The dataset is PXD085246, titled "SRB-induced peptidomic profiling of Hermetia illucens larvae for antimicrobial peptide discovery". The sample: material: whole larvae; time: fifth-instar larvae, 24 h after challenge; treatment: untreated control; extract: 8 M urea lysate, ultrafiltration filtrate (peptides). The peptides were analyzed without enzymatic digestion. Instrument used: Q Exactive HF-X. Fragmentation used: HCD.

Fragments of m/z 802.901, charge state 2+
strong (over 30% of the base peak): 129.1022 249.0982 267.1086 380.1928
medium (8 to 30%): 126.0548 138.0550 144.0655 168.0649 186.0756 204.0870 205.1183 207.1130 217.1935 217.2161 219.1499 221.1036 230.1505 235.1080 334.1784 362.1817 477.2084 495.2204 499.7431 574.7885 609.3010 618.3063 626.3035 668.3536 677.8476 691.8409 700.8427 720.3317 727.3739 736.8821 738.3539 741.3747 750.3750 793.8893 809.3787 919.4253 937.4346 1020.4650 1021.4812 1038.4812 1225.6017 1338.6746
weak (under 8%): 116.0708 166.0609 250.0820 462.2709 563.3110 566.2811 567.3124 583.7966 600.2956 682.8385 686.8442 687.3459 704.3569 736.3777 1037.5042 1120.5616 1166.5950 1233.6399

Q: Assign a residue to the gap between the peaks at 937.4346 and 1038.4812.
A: The gap equals 101.0466 and corresponds to threonine (T), which has a residue mass of 101.0477.

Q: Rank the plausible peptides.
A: EHIDKDAQTKSFVS (prob. 0.99)

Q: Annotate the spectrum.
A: 205.1183 is y2, 567.3124 is y5, 668.3536 is y6, 1225.6017 is y11, 1338.6746 is y12, 267.1086 is b2, 380.1928 is b3, 495.2204 is b4, 809.3787 is b7, 937.4346 is b8, 1038.4812 is b9, 1166.5950 is b10, 583.7966 is b10²⁺, 700.8427 is b12²⁺, 750.3750 is b13²⁺, 334.1784 is y3-H2O, 249.0982 is b2-H2O, 362.1817 is b3-H2O, 477.2084 is b4-H2O, 720.3317 is b6-H2O, 919.4253 is b8-H2O, 1020.4650 is b9-H2O, 574.7885 is b10-H2O²⁺, 618.3063 is b11-H2O²⁺, 691.8409 is b12-H2O²⁺, 741.3747 is b13-H2O²⁺, 793.8893 is p-H2O²⁺, 207.1130 is int(SF-CO), 230.1505 is int(TK), 235.1080 is int(SF), 462.2709 is int(KSFV)

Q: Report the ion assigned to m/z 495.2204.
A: The ion observed at m/z 495.2204 is b4. It represents the first 4 residues (EHID), charge 1+.

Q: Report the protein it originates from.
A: Uncharacterized protein (HERILL_LOCUS5469, A0A7R8UL02), residues 17 to 30.